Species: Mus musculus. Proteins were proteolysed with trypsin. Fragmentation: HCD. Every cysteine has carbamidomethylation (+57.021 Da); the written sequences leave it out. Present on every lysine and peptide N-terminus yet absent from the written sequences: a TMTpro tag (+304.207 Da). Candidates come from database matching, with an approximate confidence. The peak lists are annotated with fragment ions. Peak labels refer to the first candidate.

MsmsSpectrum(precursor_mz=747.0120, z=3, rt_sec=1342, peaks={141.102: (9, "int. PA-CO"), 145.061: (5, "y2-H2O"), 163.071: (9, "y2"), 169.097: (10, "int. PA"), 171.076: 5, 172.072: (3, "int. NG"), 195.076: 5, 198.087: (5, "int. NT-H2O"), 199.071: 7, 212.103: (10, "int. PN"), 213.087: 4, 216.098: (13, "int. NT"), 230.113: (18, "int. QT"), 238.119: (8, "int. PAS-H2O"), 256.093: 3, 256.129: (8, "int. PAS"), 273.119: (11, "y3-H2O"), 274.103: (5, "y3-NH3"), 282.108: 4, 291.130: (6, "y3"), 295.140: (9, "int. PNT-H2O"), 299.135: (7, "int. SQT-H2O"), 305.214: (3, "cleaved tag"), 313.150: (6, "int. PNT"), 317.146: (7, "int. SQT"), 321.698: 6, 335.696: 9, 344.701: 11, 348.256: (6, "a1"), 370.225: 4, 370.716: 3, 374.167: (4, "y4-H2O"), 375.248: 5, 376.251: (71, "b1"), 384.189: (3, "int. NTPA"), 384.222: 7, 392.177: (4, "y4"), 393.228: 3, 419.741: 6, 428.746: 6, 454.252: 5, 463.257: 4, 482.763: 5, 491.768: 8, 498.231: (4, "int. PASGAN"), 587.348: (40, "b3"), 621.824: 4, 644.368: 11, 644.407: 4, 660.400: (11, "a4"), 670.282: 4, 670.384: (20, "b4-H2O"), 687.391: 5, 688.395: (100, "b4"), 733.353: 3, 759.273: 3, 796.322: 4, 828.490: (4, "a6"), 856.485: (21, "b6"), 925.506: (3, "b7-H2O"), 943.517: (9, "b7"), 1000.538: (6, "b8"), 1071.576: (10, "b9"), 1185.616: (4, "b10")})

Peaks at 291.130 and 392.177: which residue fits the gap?
Gap of 101.047 observed, consistent with residue mass 101.048 for threonine (T).

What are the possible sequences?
{"APNTPASGANGDGSMSQTQSG": 0.99}

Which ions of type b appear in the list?
b1, b3, b4, b6, b7, b8, b9 and b10.

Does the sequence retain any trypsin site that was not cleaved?
None were missed.

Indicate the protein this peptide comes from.
Protease 1 (P15636, Achromobacter lyticus), residues 287 to 307.